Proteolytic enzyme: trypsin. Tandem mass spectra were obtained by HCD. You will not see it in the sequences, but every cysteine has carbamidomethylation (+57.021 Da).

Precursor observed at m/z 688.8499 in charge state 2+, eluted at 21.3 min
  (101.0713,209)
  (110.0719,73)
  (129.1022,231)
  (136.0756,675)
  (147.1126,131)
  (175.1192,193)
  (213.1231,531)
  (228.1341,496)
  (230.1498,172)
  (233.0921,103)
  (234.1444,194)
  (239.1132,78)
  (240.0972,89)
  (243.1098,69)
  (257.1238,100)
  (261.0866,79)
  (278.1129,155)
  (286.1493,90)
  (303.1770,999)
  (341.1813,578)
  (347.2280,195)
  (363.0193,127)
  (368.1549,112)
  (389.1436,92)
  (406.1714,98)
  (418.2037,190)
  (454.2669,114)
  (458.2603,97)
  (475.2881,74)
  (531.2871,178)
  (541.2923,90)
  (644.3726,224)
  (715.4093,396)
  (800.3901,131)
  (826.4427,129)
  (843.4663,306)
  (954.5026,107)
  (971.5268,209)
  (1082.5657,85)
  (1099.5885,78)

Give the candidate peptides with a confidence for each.
* YNQQQALIDQR, very high

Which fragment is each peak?
  101.0713 imm Q
  136.0756 imm Y
  175.1192 y1
  243.1098 internal-NQ
  257.1238 internal-QQ
  261.0866 b2-NH3
  278.1129 b2
  286.1493 y2-NH3
  303.1770 y2
  389.1436 b3-NH3
  406.1714 b3
  418.2037 y3
  531.2871 y4
  541.2923 y9-H2O^2+
  644.3726 y5
  715.4093 y6
  826.4427 y7-NH3
  843.4663 y7
  954.5026 y8-NH3
  971.5268 y8
  1082.5657 y9-NH3
  1099.5885 y9

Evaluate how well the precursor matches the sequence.
The expected m/z is 688.8495, making the error +0.6 ppm.

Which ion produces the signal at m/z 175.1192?
That peak, m/z 175.1192, is y1: the last residue (R), charge 1+.

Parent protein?
Centrosomal protein of 70 kDa (CEP70, Q8NHQ1), residues 337 to 347.